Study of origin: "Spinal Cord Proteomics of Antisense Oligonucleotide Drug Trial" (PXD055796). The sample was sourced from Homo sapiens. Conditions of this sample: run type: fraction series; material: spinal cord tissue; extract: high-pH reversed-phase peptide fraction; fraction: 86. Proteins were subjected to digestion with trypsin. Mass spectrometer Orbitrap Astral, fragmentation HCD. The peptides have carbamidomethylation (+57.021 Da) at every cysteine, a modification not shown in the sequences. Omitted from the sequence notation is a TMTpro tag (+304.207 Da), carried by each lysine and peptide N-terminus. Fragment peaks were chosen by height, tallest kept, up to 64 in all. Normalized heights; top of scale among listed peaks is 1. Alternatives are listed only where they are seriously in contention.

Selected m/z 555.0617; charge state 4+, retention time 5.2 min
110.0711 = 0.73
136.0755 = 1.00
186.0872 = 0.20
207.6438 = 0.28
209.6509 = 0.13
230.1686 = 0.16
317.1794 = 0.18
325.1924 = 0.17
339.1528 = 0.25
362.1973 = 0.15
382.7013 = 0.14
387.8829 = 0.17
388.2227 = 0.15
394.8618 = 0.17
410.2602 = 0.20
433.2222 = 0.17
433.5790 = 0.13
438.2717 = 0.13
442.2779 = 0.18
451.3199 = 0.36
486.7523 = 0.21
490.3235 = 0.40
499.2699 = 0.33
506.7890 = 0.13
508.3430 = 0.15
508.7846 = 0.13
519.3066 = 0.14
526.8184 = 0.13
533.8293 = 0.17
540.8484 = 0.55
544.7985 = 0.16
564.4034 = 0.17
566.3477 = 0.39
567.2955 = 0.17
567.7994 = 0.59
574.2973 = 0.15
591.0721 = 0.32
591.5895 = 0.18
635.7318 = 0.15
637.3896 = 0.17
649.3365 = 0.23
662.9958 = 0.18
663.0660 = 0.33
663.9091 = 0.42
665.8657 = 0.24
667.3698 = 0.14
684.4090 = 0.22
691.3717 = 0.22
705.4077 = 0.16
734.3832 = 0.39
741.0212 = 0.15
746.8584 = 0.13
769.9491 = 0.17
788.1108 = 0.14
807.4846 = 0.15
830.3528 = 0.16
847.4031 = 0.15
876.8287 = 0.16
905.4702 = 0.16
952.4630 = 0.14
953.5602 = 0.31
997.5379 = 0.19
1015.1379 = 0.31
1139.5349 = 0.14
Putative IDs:
  HQAQIDHYLGLAN(deam)K: 99%
Calculated mass: 2216.2199 Da | Matched intensity: 33% | Bond coverage: 9 of 13 | Organism: Homo sapiens | Neutral mass: 2216.218 Da
Identified fragments: immonium H 110.0711 | immonium Y 136.0755 | b8(3+) 433.2222 | b1 442.2779 | y1 451.3199 | b6(2+) 499.2699 | y2 566.3477 | b7(2+) 567.7994 | y3 637.3896 | b8(2+) 649.3365 | b10(2+) 734.3832 | y5 807.4846 | b6 997.5379